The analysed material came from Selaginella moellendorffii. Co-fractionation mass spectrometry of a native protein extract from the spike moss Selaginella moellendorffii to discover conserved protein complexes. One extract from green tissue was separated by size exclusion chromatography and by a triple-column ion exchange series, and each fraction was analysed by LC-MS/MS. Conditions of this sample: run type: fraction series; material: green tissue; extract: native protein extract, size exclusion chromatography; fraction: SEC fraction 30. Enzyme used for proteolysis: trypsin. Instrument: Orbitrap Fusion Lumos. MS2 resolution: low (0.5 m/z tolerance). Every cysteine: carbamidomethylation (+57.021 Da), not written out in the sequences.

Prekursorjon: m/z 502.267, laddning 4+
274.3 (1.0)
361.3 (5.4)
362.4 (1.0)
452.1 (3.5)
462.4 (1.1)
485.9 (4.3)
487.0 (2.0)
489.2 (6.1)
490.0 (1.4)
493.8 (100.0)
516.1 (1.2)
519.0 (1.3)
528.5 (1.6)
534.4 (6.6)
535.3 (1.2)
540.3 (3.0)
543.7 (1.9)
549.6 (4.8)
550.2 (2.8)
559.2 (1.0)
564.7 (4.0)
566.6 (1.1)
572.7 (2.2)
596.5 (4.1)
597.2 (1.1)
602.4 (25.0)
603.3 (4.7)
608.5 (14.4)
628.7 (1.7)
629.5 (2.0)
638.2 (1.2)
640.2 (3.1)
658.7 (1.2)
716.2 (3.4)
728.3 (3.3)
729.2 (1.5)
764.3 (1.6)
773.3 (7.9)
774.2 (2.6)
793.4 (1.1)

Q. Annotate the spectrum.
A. 361.3 y3 +SVR | 608.5 y16³⁺ | 534.4 b5 | 602.4 y16-NH3³⁺ or y16-H2O³⁺ | 362.4 y3+i | 535.3 b5+i

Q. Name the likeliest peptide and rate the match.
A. ALLHVPTFAHVEDNTSVR
Assignment confidence: very strong